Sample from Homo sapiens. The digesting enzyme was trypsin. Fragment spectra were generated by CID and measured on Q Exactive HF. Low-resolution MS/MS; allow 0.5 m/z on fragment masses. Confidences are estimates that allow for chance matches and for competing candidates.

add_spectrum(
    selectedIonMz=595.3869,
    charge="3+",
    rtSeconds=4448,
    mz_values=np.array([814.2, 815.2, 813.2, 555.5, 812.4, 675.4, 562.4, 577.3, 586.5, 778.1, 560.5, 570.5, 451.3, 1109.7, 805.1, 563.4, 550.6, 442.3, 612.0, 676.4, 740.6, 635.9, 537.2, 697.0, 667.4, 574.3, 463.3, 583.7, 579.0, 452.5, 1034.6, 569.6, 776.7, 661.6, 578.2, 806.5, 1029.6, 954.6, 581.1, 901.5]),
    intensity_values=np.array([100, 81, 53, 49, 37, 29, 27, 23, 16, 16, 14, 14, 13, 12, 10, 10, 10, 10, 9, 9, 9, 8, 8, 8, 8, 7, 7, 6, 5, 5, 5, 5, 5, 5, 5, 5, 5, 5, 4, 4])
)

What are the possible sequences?
[+304.2071]-SAVIPEK[+304.2071]K[+304.2071] (confidence 99%)

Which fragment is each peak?
  451.3 y1
  1109.7 y4
  555.5 y4++
  612.0 y5++
  661.6 y6++
  697.0 y7++
  463.3 b2
  562.4 b3
  675.4 b4
  901.5 b6
  667.4 b7++
  442.3 b6-H2O++ or y2++
  452.5 y1 isotope
  563.4 b3 isotope
  676.4 b4 isotope

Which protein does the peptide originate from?
STAM-binding protein (STAMBP, O95630), residues 82 to 89.

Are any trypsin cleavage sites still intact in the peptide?
Number missed: 1, directly after K7.

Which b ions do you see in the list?
b2, b3, b4, b6 and b7.